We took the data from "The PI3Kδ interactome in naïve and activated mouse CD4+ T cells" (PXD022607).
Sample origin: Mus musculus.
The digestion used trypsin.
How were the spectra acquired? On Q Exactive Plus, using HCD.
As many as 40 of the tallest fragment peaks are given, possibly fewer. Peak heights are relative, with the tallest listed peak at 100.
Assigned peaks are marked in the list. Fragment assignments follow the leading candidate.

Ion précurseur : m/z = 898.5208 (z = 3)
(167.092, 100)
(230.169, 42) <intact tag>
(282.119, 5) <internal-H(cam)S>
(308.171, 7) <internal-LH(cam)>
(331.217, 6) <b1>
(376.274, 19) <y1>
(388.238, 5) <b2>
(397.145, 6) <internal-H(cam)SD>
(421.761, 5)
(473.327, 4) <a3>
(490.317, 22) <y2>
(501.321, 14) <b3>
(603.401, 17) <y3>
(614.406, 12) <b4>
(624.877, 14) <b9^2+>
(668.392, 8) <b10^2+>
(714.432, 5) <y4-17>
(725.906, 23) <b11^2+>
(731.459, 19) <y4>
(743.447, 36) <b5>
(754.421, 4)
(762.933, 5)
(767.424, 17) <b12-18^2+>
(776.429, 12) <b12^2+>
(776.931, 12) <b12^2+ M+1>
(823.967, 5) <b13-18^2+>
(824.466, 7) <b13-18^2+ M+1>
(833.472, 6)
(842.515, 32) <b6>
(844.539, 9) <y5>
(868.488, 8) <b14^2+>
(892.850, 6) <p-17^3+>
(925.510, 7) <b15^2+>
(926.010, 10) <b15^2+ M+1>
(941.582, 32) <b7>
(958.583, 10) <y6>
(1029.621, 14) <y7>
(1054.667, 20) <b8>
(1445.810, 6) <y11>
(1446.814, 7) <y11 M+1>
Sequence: (tmt)-TGLIEVVLH(cam)SDTIANIQLNK(tmt)
Estimated confidence: very likely
Molecular formula: C114[13C]8H207N29[15N]2O36
Monoisotopic mass: 2692.5529 Da
Precursor error: -4.6 ppm
Share of listed intensity explained: 80%
Neutral mass: 2692.541 Da